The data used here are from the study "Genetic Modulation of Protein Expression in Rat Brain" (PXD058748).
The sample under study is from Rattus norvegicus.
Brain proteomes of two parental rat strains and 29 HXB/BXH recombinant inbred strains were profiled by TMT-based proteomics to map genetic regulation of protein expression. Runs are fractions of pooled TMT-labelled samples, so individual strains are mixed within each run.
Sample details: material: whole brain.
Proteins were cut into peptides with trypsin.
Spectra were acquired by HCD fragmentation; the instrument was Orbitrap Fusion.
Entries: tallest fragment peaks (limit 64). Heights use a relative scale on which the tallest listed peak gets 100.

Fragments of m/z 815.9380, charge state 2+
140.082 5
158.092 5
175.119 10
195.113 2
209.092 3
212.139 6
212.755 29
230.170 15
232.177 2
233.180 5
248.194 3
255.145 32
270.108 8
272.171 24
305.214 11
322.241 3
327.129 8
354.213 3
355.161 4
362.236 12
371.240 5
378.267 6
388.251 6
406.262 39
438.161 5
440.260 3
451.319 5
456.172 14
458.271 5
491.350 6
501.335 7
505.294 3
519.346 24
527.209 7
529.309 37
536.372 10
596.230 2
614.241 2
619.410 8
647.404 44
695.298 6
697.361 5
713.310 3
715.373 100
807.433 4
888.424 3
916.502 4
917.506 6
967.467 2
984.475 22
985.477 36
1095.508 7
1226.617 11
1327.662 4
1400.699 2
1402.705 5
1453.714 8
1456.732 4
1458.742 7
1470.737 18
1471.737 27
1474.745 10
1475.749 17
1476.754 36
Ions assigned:
- y1, 175.119
- y2, 272.171
- y3, 371.240
- y4, 458.271
- y5, 529.309
- y7, 715.373
- y10, 984.475
- b1, 406.262
- b2, 519.346
- b3, 647.404
- b6, 916.502
- y1-NH3, 158.092
- y2-NH3, 255.145
- y3-NH3, 354.213
- y4-H2O, 440.260
- y7-H2O, 697.361
- y11-NH3, 1095.508
- b2-H2O, 501.335
- a1, 378.267
- a2, 491.350
- a3, 619.410
- precursor-NH3^2, 807.433
- int. PGD, 270.108
- int. PGDG, 327.129
- int. PGDGE, 456.172
- int. PGDGEA, 527.209
- tag ion, 305.214
First choice: [+304.2071]-TLQPGDGEASVPR (prob. 99%)
PTMs: a TMTpro tag on the N-terminus
Calculated mass: 1629.8647 Da
Intensity explained: 58%
Bonds covered: 9 of 12
Protein: Multiple epidermal growth factor-like domains protein 8 (Megf8, Q9QYP0)
Residues: 1884-1896
Protein's organism: Rattus norvegicus
Measured neutral mass: 1629.861 Da